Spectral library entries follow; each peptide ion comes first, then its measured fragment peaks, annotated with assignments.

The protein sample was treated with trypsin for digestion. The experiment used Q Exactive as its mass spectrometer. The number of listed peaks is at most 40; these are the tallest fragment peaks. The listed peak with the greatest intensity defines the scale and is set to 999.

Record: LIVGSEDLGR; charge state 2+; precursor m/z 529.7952
120.08, 179
126.06, 108
127.05, 58
129.10, 221
130.09, 124
130.98, 56
136.08, 232
147.11, 76
151.07, 71
157.13, 84
159.09, 70
169.10, 69
172.13, 355
175.12, 125 y1
187.14, 83
199.18, 999 a2
210.15, 110
226.12, 75
227.18, 301 b2
232.14, 75 y2
252.34, 54
292.23, 120
321.15, 56
345.22, 325 y3
410.19, 67
417.28, 89
476.32, 63
512.37, 91
676.33, 101 y6
733.35, 473 y7
832.41, 892 y8
974.83, 69
How sure: 99%

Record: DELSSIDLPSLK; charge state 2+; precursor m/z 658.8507
129.10, 68 y1-H2O
130.09, 33 y1-NH3
147.11, 72 y1
157.06, 27
167.08, 54 PS-H2O internal
173.13, 114 LS-CO internal
181.06, 129
185.06, 29
185.09, 62 PS internal
199.07, 94
201.12, 136 LS internal
217.08, 681 a2
229.12, 39 ID internal
245.08, 999 b2
260.20, 84 y2
270.14, 56
280.17, 92 LPS-H2O internal
298.18, 67 LPS internal
312.16, 40
316.15, 65 SID internal
330.16, 27 a3
340.15, 29 b3-H2O
347.23, 70 y3
358.16, 126 b3
385.17, 46
403.18, 91 SSID internal
421.17, 192
426.27, 83 y4-H2O
427.18, 34 b4-H2O
439.19, 41
444.28, 761 y4
503.14, 37
539.36, 27 y5-H2O
556.17, 37
557.36, 233 y5
672.39, 173 y6
785.48, 83 y7
872.51, 162 y8
959.54, 249 y9
1072.62, 50 y10
How sure: 99%